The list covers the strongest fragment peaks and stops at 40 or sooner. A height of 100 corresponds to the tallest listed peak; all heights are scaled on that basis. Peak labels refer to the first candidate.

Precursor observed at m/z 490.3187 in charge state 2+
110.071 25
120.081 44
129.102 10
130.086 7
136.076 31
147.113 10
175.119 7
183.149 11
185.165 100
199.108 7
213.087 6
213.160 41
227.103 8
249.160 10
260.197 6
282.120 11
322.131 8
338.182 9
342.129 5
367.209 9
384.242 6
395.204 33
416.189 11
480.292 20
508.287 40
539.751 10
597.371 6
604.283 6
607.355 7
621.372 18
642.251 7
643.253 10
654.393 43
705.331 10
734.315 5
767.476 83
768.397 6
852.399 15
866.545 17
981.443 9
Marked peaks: 147.113 -> y1 +K | 260.197 -> y2 +L | 597.371 -> y5 +SHI | 654.393 -> y6 +G | 767.476 -> y7 +I | 384.242 -> y7²⁺ | 866.545 -> y8 +V | 213.160 -> b2 +IV | 607.355 -> b6 | 129.102 -> y1-H2O | 130.086 -> y1-NH3 | 185.165 -> a2 | 282.120 -> int GSH | 395.204 -> int IGSH | 110.071 -> imm(H)
Call: IVIGSHILK (confidence 99%)
Modified residues: none; Elemental formula: C46H82N12O11; Monoisotopic mass: 978.6226 Da; Precursor error: +0.3 ppm; Order not fixed by the main ion series: S5-H6
Likely also present: LYDPEFTHEYR (3+), giving 175.119 -> y1 | 338.182 -> y2 | 604.283 -> y4 | 705.331 -> y5 | 852.399 -> y6 | 981.443 -> y7

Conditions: Digested with trypsin. Spectra were acquired by HCD fragmentation; the instrument was Orbitrap Exploris 480.